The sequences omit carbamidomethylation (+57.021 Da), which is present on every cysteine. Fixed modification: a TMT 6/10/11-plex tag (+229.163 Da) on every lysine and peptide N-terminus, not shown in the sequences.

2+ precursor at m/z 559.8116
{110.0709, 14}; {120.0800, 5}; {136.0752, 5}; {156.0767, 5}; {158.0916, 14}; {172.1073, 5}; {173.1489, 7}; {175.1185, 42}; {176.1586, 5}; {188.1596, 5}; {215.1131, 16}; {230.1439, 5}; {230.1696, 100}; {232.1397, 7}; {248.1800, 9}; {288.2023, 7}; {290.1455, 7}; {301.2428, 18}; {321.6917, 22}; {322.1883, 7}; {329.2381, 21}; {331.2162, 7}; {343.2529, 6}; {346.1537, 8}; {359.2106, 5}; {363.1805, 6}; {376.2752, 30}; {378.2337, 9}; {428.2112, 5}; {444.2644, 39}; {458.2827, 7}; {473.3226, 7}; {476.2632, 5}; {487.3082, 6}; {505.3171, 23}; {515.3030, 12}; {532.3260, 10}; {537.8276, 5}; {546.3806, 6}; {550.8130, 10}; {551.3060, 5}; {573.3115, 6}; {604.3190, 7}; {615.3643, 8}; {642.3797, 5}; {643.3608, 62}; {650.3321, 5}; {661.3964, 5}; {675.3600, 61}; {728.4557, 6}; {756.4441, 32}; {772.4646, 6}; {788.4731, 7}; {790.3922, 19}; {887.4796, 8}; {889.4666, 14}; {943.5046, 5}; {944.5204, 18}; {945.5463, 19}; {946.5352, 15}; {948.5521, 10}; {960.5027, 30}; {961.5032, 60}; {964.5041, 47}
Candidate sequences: {"VDAQLMGR": "99%"}
Monoisotopic mass: 1117.6117 Da
Share of listed intensity explained: 50%
Protein: Collagen alpha-1(XVI) chain (Col16a1, Q8BLX7)
Species: Mus musculus
Measured neutral mass: 1117.609 Da
Stretches of unproven order: none
What each peak is: y1-NH3 = 158.09; y1 = 175.12; y2-NH3 = 215.11; intact tag = 230.17; y2 = 232.14; a1 = 301.24; b1 = 329.24; y3-NH3 = 346.15; y3 = 363.18; int. DAQL = 428.21; b2 = 444.26; y4 = 476.26; a3 = 487.31; b3 = 515.30; y5 = 604.32; a4 = 615.36; b4 = 643.36; y6 = 675.36; b5 = 756.44; y7 = 790.39; b6 = 887.48

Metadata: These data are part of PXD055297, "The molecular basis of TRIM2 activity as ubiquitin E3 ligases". The study covers Homo sapiens and Mus musculus. Sample details: method: TMT isobaric labelling, high pH reversed-phase fractionation, nanoLC-MS/MS DDA; fraction: fraction 10. The digest was prepared with trypsin. Precursors were fragmented using HCD.